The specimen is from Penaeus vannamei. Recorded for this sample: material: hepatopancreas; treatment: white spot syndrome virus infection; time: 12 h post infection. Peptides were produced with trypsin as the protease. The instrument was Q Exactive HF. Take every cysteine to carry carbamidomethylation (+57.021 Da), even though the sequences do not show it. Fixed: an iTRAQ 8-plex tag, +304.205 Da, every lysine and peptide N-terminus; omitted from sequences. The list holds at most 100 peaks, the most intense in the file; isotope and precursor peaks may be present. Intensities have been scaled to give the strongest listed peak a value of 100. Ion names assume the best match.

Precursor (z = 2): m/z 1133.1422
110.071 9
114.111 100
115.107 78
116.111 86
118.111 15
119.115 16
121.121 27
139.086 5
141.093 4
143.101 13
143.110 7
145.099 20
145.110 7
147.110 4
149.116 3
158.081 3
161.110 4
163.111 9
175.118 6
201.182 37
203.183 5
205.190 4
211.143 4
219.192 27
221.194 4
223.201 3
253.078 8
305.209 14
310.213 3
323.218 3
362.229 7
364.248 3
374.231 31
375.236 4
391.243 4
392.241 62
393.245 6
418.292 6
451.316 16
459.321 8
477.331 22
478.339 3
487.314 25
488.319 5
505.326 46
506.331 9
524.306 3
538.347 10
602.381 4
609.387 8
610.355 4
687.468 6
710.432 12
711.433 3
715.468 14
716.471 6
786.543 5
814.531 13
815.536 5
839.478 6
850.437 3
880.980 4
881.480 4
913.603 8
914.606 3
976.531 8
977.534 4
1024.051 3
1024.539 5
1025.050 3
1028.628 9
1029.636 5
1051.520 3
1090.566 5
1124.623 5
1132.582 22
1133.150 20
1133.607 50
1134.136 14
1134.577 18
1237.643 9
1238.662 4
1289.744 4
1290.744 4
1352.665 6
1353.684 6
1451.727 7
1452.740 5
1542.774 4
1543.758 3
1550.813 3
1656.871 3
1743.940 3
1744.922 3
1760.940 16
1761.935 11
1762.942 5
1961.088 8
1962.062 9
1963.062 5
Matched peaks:
451.32: y(1)
538.35: y(2)
609.39: y(3)
710.43: y(4)
839.48: y(5)
976.53: y(6)
1090.57: y(7)
1237.64: y(8)
1352.67: y(9)
1451.73: y(10)
1550.81: y(11)
1760.94: y(13)
880.98: y(13)^2+
392.24: b(1)
505.33: b(2)
602.38: b(3)
715.47: b(4)
814.53: b(5)
913.60: b(6)
1028.63: b(7)
1289.74: b(9)
1656.87: b(12)
1743.94: y(13)-NH3
487.31: b(2)-H2O
364.25: a(1)
477.33: a(2)
687.47: a(4)
1124.62: p-NH3^2+
211.14: LP internal
310.21: PLV internal
524.31: PLVVD internal
110.07: H immonium
305.21: whole tag
114.11: tag reporter
115.11: tag reporter
116.11: tag reporter
118.11: tag reporter
119.12: tag reporter
121.12: tag reporter
393.25: b(1) iso1
478.34: a(2) iso1
488.32: b(2)-H2O iso1
506.33: b(2) iso1
711.43: y(4) iso1
716.47: b(4) iso1
815.54: b(5) iso1
881.48: y(13)^2+ iso1
914.61: b(6) iso1
977.53: y(6) iso1
1029.64: b(7) iso1
1290.74: b(9) iso1
1452.74: y(10) iso1
1761.94: y(13) iso1
1762.94: y(13) iso2
Plausible peptides:
1) SLPLVVDFNHETASK (very high)
Modified residues: only the fixed ones
Elemental formula: C88[13C]14H165N25[15N]2O30
Intensity explained: 64%
Bonds covered: 14 of 14
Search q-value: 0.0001
Precursor neutral mass: 2264.270 Da
Residues whose order the peaks leave open: none